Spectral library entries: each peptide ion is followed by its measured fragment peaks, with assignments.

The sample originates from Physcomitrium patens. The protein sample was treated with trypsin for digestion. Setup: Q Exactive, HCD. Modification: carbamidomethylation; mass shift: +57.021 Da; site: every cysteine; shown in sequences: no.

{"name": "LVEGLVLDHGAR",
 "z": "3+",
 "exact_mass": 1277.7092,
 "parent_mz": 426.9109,
 "msms": {"120.081": 484, "121.078": 203, "125.743": 75, "129.102": 314, "133.061": 506, "143.118": 159, "147.091": 117, "147.112": 88, "175.122": [89, "y1"], "185.165": [1000, "a2"], "187.071": [237, "internal EG"], "201.123": [134, "internal VE-CO"], "208.095": 116, "213.159": [208, "b2"], "221.126": 78, "229.118": [88, "internal VE"], "267.118": 90, "279.135": 122, "300.154": [116, "internal EGL"], "334.675": [117, "y6 2+"], "384.213": [109, "y7 2+"], "409.208": 82, "440.236": [351, "y4"], "441.248": 92, "511.285": 239, "524.779": [147, "y10-H2O 2+"], "555.264": [307, "y5"], "606.299": 120, "668.348": [393, "y6"], "767.415": [172, "y7"]}}
Conf.: 99%

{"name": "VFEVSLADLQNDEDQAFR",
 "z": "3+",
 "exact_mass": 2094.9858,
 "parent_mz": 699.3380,
 "msms": {"101.071": [166, "immonium Q"], "120.073": 166, "120.081": [985, "immonium F"], "121.078": 237, "136.076": 604, "151.957": 184, "170.073": 180, "173.128": [246, "internal SL-CO"], "175.119": [249, "y1"], "201.124": [442, "internal SL"], "218.781": 202, "219.149": [794, "a2"], "241.132": 399, "247.145": [606, "b2"], "277.116": [291, "internal FE"], "300.156": [254, "internal LAD"], "322.966": 195, "376.187": [511, "b3"], "475.257": [255, "b4"], "521.283": [296, "y4"], "636.304": [364, "y5"], "765.352": [456, "y6"], "880.373": [483, "y7"], "975.667": 208, "994.422": [1000, "y8"], "1133.448": 250, "1180.188": 265}}
Conf.: 99%

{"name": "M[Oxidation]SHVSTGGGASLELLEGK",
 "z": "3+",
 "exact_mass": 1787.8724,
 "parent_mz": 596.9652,
 "msms": {"118.225": 80, "120.081": 121, "121.078": 90, "129.102": [132, "y1-H2O"], "131.096": 115, "136.076": 138, "137.073": 284, "156.077": 111, "173.129": 283, "199.181": 150, "201.123": 172, "204.134": [411, "y2"], "215.139": 201, "219.113": 696, "219.765": 92, "237.136": 107, "243.132": 225, "265.134": 290, "315.167": [224, "y3-H2O"], "333.175": [193, "y3"], "378.161": [102, "b8-H2O 2+"], "387.165": [139, "b8 2+"], "415.675": [128, "b9 2+"], "437.215": 104, "446.259": [248, "y4"], "450.222": 291, "472.211": 124, "482.723": 304, "483.223": 1000, "489.214": 122, "530.737": 142, "542.237": 113, "559.345": [244, "y5"], "688.387": [461, "y6"], "706.314": 118, "773.344": 145, "801.469": [189, "y7"], "830.337": [282, "b9"], "868.378": 151, "888.501": [298, "y8"], "900.453": 104, "901.404": 108, "963.428": 159, "965.432": 153, "970.401": [186, "b11-H2O"], "1504.259": 105}}
Conf.: 99%

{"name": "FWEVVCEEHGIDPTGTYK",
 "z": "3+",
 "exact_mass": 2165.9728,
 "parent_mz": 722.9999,
 "msms": {"110.072": [76, "immonium H"], "120.081": [999, "immonium F"], "121.078": 122, "129.103": [88, "y1-H2O"], "130.065": 107, "130.086": [74, "y1-NH3"], "132.080": 198, "136.076": [218, "immonium Y"], "147.091": 67, "147.113": [97, "y1"], "159.091": [307, "immonium W"], "161.086": 49, "170.059": 76, "171.112": [50, "internal GI"], "171.149": 48, "175.086": 1000, "185.128": 41, "187.087": 205, "201.123": [72, "internal EV-CO"], "213.085": [49, "internal DP"], "219.149": 94, "229.118": [118, "internal EV"], "247.144": 61, "260.106": [47, "internal VC"], "290.080": [46, "internal CE"], "296.336": 38, "306.160": [622, "a2"], "310.175": [149, "y2"], "316.129": [132, "internal WE"], "334.155": [507, "b2"], "386.633": 42, "389.146": [44, "internal VCE"], "415.199": [41, "internal WEV"], "423.199": [55, "internal HGID"], "423.375": 45, "463.194": [214, "b3"], "468.242": [100, "y4"], "470.193": 52, "575.592": 183, "607.626": 94, "608.280": 60, "640.952": 53, "643.349": 52, "666.347": [522, "y6"], "745.320": [51, "y13-NH3 2+"], "746.305": 43, "753.835": [212, "y13 2+"], "781.372": [97, "y7"], "803.366": [199, "y14 2+"], "841.310": 75, "851.917": 52, "852.899": [227, "y15 2+"], "862.405": 51, "862.889": 78, "908.406": [159, "y16-H2O 2+"], "911.912": 54, "917.417": [431, "y16 2+"], "940.379": 126, "951.475": [224, "y9"], "1053.471": 67, "1088.544": [97, "y10"], "1150.477": 80, "1160.537": 53, "1168.483": 154, "2092.028": 58}}
Conf.: 99%

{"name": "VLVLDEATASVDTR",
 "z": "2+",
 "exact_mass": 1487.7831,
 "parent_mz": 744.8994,
 "msms": {"120.081": 365, "121.078": 332, "131.406": 145, "136.076": 717, "137.072": 170, "145.963": 193, "173.129": 185, "175.120": [198, "y1"], "185.165": [612, "a2"], "213.159": [1000, "b2"], "238.320": 168, "249.123": 268, "259.107": 262, "276.166": [490, "y2"], "295.106": 240, "312.226": [436, "b3"], "365.127": 165, "379.661": 205, "386.214": 702, "415.235": 240, "438.340": 208, "451.189": 196, "504.283": 283, "575.317": 228, "661.270": 218, "740.481": 192, "749.381": [317, "y7"], "758.323": 715, "820.410": [258, "y8"], "949.474": [357, "y9"], "992.424": 525, "1064.478": [562, "y10"], "1177.562": [497, "y11"], "1212.522": 221}}
Conf.: 99%

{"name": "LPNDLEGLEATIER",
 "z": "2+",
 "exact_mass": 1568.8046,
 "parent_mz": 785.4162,
 "msms": {"101.071": 154, "120.081": 300, "121.078": 331, "121.189": 145, "131.097": 169, "136.075": 153, "137.073": 500, "157.076": 151, "159.092": 587, "175.119": [341, "y1"], "183.077": 190, "183.149": [240, "a2"], "208.979": 128, "211.144": [245, "b2"], "212.103": [281, "internal PN"], "215.139": [349, "internal TI"], "217.132": 154, "231.114": 183, "243.133": [440, "internal LE"], "327.132": [596, "internal PND"], "332.092": 137, "378.483": 148, "440.213": [551, "b4"], "525.302": 175, "569.260": 189, "589.334": [160, "y5"], "682.338": [160, "b6"], "711.375": 177, "718.369": [553, "y6"], "720.375": 144, "728.866": [551, "y13 2+"], "794.864": 148, "811.383": 154, "838.397": 199, "888.479": [1000, "y8"], "951.473": 308, "1009.507": 194, "1017.532": [675, "y9"], "1054.934": 187, "1130.607": [445, "y10"], "1138.529": 251, "1181.561": 195, "1245.619": [277, "y11"], "1328.615": 287, "1359.668": [414, "y12"]}}
Conf.: 90%